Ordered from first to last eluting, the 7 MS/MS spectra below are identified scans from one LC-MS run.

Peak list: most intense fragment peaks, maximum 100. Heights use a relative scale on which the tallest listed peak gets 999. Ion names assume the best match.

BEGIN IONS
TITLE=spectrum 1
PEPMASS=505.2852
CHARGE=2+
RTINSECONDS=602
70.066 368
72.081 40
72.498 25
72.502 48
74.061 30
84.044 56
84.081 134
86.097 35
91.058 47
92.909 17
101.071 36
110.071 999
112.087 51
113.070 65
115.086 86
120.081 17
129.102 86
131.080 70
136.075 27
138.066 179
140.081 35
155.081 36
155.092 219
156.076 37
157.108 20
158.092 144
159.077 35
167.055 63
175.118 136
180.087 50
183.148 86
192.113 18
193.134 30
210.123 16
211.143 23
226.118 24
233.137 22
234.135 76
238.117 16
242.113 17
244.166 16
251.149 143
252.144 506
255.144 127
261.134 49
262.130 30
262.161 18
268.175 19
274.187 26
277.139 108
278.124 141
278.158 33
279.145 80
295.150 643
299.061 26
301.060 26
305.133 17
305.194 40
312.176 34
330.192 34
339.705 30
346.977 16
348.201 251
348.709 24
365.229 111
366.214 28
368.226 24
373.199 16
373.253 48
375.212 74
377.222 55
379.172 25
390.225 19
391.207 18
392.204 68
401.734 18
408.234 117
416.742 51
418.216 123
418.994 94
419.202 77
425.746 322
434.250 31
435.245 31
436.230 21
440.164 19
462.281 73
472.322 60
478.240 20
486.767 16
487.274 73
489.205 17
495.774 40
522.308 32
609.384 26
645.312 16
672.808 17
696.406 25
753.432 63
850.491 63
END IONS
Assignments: [(175.118, "y1 +R"), (274.187, "y2 +V"), (373.253, "y3 +V"), (472.322, "y4 +V"), (609.384, "y5 +H"), (305.194, "y5++"), (696.406, "y6 +S"), (348.709, "y6++"), (753.432, "y7 +G"), (377.222, "y7++"), (850.491, "y8 +P"), (425.746, "y8++"), (159.077, "b2 +GT"), (157.108, "y1-H2O"), (158.092, "y1-NH3"), (339.705, "y6-H2O++"), (416.742, "y8-H2O++"), (238.117, "b3-H2O"), (131.080, "a2"), (495.774, "prec-H2O++"), (242.113, "internal-PGS"), (379.172, "internal-PGSH"), (478.240, "internal-PGSHV"), (70.066, "P immonium"), (72.081, "V immonium"), (74.061, "T immonium"), (110.071, "H immonium"), (112.087, "R-NH3 immonium")]
Putative peptide: GTPGSHVVVR at M+1 (high)
Bond coverage: 8 of 9 | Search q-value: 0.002 | Source protein: NFACT RNA-binding domain-containing protein (NITMOv2_3667, A0A0K2GGU2) | Order taken from the database: G1-T2

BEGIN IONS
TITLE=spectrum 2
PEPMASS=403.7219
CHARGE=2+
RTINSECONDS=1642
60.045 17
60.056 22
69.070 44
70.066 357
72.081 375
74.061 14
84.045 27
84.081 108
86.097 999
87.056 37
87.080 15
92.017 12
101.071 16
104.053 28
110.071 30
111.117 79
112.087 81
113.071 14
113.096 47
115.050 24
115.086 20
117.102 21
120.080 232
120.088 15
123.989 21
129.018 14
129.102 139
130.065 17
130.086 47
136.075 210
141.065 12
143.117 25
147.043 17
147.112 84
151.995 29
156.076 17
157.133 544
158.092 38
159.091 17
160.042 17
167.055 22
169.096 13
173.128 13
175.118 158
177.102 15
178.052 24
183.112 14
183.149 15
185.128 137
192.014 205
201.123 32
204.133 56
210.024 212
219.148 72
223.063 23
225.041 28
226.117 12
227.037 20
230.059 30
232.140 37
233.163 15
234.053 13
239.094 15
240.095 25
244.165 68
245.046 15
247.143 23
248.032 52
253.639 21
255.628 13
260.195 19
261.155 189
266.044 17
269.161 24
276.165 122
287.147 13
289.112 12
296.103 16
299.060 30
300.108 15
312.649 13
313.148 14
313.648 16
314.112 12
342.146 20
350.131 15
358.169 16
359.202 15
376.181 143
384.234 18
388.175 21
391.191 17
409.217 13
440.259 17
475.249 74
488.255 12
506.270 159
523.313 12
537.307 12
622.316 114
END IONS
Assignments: [(147.112, "y1 +K"), (204.133, "y2 +G"), (261.155, "y3 +G"), (376.181, "y4 +N(+0.98)"), (475.249, "y5 +V"), (622.316, "y6 +F"), (185.128, "b2 +AL"), (129.102, "y1-H2O"), (130.086, "y1-NH3"), (358.169, "y4-H2O"), (157.133, "a2"), (87.056, "internal-GG-CO"), (115.050, "internal-GG"), (219.148, "internal-FV-CO"), (247.143, "internal-FV"), (72.081, "V immonium"), (84.081, "K-NH3 immonium"), (86.097, "L/I immonium"), (120.080, "F immonium")]
Putative peptide: ALFVN(+0.98)GGK (very high)
Error: -5.1 ppm | Bond coverage: 6 of 7 | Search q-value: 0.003 | Source protein: Serine-glyoxylate transaminase (sgaA, A0A0K2GGS4) | Order taken from the database: A1-L2

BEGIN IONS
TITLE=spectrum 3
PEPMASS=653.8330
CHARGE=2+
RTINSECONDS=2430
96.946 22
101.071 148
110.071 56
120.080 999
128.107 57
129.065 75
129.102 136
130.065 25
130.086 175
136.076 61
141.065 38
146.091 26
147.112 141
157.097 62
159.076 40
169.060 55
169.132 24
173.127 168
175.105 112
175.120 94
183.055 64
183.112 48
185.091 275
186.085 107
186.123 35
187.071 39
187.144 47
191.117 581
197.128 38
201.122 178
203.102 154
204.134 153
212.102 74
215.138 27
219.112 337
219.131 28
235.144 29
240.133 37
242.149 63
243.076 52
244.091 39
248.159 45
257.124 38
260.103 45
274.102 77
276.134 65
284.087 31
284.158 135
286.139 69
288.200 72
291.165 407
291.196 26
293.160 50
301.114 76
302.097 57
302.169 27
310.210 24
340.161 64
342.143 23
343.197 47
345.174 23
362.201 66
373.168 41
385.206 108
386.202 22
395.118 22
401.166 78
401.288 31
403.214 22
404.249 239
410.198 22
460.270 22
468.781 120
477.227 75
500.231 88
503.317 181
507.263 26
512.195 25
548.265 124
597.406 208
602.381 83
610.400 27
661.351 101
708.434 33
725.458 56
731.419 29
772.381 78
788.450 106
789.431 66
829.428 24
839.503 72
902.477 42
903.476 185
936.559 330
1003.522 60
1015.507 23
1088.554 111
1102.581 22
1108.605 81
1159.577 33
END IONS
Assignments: [(147.112, "y1 +K"), (204.134, "y2 +G"), (291.165, "y3 +S"), (404.249, "y4 +I"), (503.317, "y5 +V"), (602.381, "y6 +V"), (788.450, "y8 +GE"), (903.476, "y9 +D"), (1088.554, "y11 +GQ"), (219.112, "b2 +FA"), (276.134, "b3 +G"), (129.102, "y1-H2O"), (130.086, "y1-NH3"), (186.123, "y2-H2O"), (507.263, "y10-H2O++"), (191.117, "a2"), (129.065, "internal-AG"), (159.076, "internal-GE-CO"), (169.060, "internal-GE-H2O"), (173.127, "internal-IS-CO"), (183.112, "internal-IS-H2O"), (186.085, "internal-GQ"), (187.071, "internal-GE"), (201.122, "internal-IS"), (244.091, "internal-QD"), (257.124, "internal-AGQ"), (284.087, "internal-DGE-H2O"), (286.139, "internal-GEV"), (301.114, "internal-GQD"), (302.097, "internal-DGE"), (385.206, "internal-GEVV"), (401.166, "internal-DGEV"), (101.071, "Q immonium"), (120.080, "F immonium")]
Putative peptide: FAGQDGEVVISGK (very high)
Error: -3.8 ppm | Bond coverage: 10 of 12 | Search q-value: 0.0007 | Source protein: Lipoprotein (NITMOv2_1176, A0A0K2GAH5) | Order taken from the database: F1-A2, G6-E7

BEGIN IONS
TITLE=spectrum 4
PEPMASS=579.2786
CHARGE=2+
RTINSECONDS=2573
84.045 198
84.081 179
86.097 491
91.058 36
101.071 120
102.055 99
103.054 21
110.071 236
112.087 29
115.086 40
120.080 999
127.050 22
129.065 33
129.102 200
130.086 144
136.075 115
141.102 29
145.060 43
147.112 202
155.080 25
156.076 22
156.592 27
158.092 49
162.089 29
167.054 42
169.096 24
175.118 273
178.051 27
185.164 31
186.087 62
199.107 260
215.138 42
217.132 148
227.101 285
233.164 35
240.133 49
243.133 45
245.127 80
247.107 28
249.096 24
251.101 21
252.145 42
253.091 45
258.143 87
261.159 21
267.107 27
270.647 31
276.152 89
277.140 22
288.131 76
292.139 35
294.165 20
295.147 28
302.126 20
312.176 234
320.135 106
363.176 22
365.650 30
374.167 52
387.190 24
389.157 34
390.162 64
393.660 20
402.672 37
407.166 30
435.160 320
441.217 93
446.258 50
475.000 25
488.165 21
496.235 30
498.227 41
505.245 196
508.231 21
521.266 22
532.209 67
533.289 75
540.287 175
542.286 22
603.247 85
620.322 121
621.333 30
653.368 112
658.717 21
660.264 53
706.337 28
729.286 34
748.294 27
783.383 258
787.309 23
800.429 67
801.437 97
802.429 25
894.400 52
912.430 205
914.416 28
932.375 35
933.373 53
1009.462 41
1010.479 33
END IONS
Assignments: [(147.112, "y1 +K"), (276.152, "y2 +E"), (446.258, "y4 +GL"), (533.289, "y5 +S"), (620.322, "y6 +S"), (783.383, "y7 +Y"), (912.430, "y8 +E"), (505.245, "y9++ +P"), (245.127, "b2 +FP"), (374.167, "b3 +E"), (129.102, "y1-H2O"), (130.086, "y1-NH3"), (258.143, "y2-H2O"), (496.235, "y9-H2O++"), (217.132, "a2"), (390.162, "internal-PEY"), (84.045, "E-H2O immonium"), (84.081, "K-NH3 immonium"), (86.097, "L/I immonium"), (102.055, "E immonium"), (120.080, "F immonium"), (136.075, "Y immonium")]
Putative peptide: FPEYSSGLEK at M+1 (very high)
Bond coverage: 8 of 9 | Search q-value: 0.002 | Source protein: Coenzyme Q-binding protein COQ10 START domain-containing protein (NITMOv2_4138, A0A0K2GHU2) | Order taken from the database: G7-L8

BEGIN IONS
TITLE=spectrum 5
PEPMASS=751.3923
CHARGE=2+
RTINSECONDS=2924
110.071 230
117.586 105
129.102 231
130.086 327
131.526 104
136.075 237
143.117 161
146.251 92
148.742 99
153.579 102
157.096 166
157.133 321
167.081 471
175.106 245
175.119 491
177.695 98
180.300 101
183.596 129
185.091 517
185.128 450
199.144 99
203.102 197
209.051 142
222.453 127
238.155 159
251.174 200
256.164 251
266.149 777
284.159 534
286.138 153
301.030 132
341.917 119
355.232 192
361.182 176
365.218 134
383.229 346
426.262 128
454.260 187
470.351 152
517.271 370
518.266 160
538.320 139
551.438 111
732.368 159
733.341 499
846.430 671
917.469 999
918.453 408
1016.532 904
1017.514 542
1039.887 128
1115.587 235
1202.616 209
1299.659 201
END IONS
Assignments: [(175.119, "y1 +R"), (361.182, "y3 +GE"), (517.271, "y4 +K(+27.99)"), (733.341, "y6 +TD"), (846.430, "y7 +I"), (917.469, "y8 +A"), (1016.532, "y9 +V"), (1115.587, "y10 +V"), (1202.616, "y11 +S"), (203.102, "b2 +TT"), (185.091, "b2-H2O"), (175.106, "a2"), (266.149, "internal-PSV-H2O"), (284.159, "internal-PSV"), (286.138, "internal-TPS"), (383.229, "internal-PSVV")]
Putative peptide: TTPSVVAITDK(+27.99)GER (high)
Error: -5.5 ppm | Bond coverage: 10 of 13 | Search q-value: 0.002 | Source protein: Chaperone protein DnaK (dnaK, A0A0K2GDF1) | Order taken from the database: T9-D10, G12-E13

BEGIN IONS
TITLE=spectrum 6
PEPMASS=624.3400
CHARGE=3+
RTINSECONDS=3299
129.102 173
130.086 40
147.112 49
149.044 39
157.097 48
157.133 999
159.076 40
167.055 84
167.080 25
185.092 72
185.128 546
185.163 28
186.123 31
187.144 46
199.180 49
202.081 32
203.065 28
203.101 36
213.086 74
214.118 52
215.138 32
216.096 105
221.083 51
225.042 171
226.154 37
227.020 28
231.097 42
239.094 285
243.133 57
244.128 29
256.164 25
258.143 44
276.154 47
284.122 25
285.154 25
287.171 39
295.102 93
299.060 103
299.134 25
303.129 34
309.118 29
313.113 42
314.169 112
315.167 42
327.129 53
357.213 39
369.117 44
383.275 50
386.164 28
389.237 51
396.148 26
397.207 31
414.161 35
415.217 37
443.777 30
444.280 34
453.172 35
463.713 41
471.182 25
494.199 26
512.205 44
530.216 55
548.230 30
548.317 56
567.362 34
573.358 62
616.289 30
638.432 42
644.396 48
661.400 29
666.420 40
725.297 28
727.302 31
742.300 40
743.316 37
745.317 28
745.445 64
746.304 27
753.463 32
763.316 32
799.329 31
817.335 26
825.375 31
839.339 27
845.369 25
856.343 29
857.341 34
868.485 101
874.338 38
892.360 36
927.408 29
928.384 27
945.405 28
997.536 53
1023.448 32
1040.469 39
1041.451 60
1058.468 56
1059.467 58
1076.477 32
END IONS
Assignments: [(147.112, "y1 +K"), (276.154, "y2 +E"), (389.237, "y3 +I"), (573.358, "y5 +AL"), (644.396, "y6 +A"), (745.445, "y7 +T"), (383.275, "b3 +IIR"), (567.362, "b5 +PS"), (666.420, "b6 +V"), (753.463, "b7 +S"), (868.485, "b8 +D"), (997.536, "b9 +E"), (129.102, "y1-H2O"), (130.086, "y1-NH3"), (258.143, "y2-H2O"), (199.180, "a2"), (638.432, "a6")]
Putative peptide: IIRPSVSDEETAALIEK (high)
Error: -3.5 ppm | Bond coverage: 12 of 16 | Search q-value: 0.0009 | Source protein: Small ribosomal subunit protein bS6 (rpsF, A0A0K2G8Z5) | Order taken from the database: I1-R3, P4-S5, A13-L14

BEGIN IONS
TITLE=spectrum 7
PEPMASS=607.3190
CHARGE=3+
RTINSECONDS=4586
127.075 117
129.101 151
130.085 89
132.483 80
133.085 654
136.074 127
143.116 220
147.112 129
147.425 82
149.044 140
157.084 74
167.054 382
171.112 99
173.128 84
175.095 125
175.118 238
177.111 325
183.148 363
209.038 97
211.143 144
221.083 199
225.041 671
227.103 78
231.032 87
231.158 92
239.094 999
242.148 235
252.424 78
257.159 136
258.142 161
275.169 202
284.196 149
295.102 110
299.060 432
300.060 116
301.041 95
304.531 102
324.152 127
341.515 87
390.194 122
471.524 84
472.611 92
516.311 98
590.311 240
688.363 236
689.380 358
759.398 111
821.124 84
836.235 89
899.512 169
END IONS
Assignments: [(147.112, "y1 +K"), (275.169, "y2 +Q"), (390.194, "y3 +D"), (590.311, "y5 +SI"), (689.380, "y6 +V"), (899.512, "y8 +PI"), (171.112, "b2 +GI"), (284.196, "b3 +L"), (129.101, "y1-H2O"), (130.085, "y1-NH3"), (257.159, "y2-H2O"), (258.142, "y2-NH3"), (143.116, "a2"), (136.074, "Y immonium")]
Putative peptide: GILQYSEEPIVSIDQK at M+1 (very high)
Bond coverage: 8 of 15 | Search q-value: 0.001 | Source protein: Glyceraldehyde-3-phosphate dehydrogenase (gapA, A0A0K2G8Y1) | Order taken from the database: G1-I2, Q4-E8, P9-I10, S12-I13

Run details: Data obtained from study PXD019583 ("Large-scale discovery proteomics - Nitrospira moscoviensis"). Biological source: Nitrospira moscoviensis. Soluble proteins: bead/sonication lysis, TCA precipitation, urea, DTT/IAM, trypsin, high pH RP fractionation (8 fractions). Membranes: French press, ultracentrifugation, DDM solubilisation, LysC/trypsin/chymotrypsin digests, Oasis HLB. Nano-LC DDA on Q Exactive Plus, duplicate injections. Conditions of this sample: run type: fraction series; strain: M-1; genome: NZ_CP011801.1; material: cells; medium: NOB mineral salts medium with nitrite; setting: membrane bioreactor, steady state; extract: soluble protein fraction, high pH reversed-phase fractionated; fraction: high pH fraction 3. Proteins were cut into peptides with trypsin.